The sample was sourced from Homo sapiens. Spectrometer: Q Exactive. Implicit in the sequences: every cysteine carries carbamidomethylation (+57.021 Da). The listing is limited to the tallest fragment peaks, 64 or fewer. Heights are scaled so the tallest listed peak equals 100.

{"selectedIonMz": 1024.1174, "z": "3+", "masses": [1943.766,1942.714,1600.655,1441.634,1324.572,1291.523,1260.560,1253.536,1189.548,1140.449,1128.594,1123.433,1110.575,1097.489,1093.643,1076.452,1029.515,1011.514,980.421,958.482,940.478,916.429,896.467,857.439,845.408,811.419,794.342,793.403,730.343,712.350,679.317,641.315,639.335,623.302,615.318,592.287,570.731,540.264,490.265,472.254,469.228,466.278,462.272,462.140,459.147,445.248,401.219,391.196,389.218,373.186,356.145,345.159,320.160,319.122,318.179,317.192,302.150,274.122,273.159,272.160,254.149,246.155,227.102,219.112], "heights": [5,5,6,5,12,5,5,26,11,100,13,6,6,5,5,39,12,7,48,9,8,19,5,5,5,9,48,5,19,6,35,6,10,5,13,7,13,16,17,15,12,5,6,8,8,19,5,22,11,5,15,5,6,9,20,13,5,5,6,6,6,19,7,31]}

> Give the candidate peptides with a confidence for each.
  FAVATPEELAVNNDDCAICWDSM[Oxidation]QAAR (0.99)

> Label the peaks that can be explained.
219.112 = b2 | 227.102 = PE internal | 246.155 = y2 | 254.149 = VAT-H2O internal | 272.160 = VAT internal | 274.122 = IC internal | 317.192 = y3 | 318.179 = b3 | 345.159 = CAI internal | 356.145 = PEE internal | 389.218 = b4 | 445.248 = y4 | 459.147 = NNDD internal | 462.140 = CWD internal | 462.272 = a5 | 469.228 = PEEL internal | 472.254 = b5-H2O | 490.265 = b5 | 540.264 = PEELA internal | 570.731 = y9^2 | 592.287 = y5 | 615.318 = y6-CH4SO | 639.335 = PEELAV internal | 679.317 = y6 | 730.343 = y7-CH4SO | 794.342 = y7 | 845.408 = b8 | 916.429 = y8-CH4SO | 940.478 = b9-H2O | 958.482 = b9 | 980.421 = y8 | 1011.514 = b10-H2O | 1029.515 = b10 | 1076.452 = y9-CH4SO | 1110.575 = b11-H2O | 1123.433 = y9-NH3 | 1128.594 = b11 | 1140.449 = y9 | 1189.548 = y10-CH4SO | 1253.536 = y10 | 1260.560 = y11-CH4SO | 1324.572 = y11

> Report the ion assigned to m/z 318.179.
m/z 318.179 represents b3, namely the first 3 residues (FAV), charge 1+.

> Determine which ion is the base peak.
m/z 1140.449 is assigned as y9, that is, the last 9 residues (CWDSMQAAR), charge 1+.

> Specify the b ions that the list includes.
b2, b3, b4, b5, b8, b9, b10 and b11.

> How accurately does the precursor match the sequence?
That is an error of +1.2 ppm, since the calculated m/z is 1024.1162.